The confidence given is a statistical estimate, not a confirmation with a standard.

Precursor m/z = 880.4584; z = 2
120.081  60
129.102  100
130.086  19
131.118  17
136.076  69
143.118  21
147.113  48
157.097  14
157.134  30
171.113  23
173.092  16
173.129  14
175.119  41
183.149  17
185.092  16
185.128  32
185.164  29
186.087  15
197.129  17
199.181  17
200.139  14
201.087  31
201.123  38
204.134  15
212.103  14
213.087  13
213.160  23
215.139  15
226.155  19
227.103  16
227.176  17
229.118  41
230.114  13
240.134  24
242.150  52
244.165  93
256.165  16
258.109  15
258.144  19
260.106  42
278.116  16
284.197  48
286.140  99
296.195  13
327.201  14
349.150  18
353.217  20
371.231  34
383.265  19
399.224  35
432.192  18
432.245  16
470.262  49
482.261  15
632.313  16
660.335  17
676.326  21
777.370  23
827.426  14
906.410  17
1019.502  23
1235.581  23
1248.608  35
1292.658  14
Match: IDGLITQLETTQQDGK, firm, 99%
Molecular formula: C74H126N20O29
Calculated mass: 1758.9000 Da
Explained intensity: 35%
Backbone bonds with an ion: 10 of 15
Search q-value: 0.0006
Protein: Mitochondrial proton/calcium exchanger protein (Letm1, Q9Z2I0)
Residues: 618-633
Organism: Mus musculus
Measured neutral mass: 1758.902 Da
Cleavage: one end was not made by the enzyme
Residues the ladder does not order: I1-D2, T6-Q7, T11-D14
Annotation:
mz,ion
129.102,y1-H2O
130.086,y1-NH3
147.113,y1
201.123,a2
204.134,y2
229.118,b2
258.144,a3
284.197,internal GLI
286.140,b3
371.231,a4
399.224,b4
676.326,y6
777.370,y7
906.410,y8
1019.502,y9
1248.608,y11

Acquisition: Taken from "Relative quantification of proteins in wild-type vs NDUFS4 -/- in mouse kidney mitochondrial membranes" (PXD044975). The sample was taken from Mus musculus. Sample details: material: kidney mitochondrial membranes; genotype: wild type; health: healthy; time: age 4-5 weeks. Digestion enzyme: trypsin. The peptide ions were fragmented by HCD; the mass spectrometer was Q Exactive HF.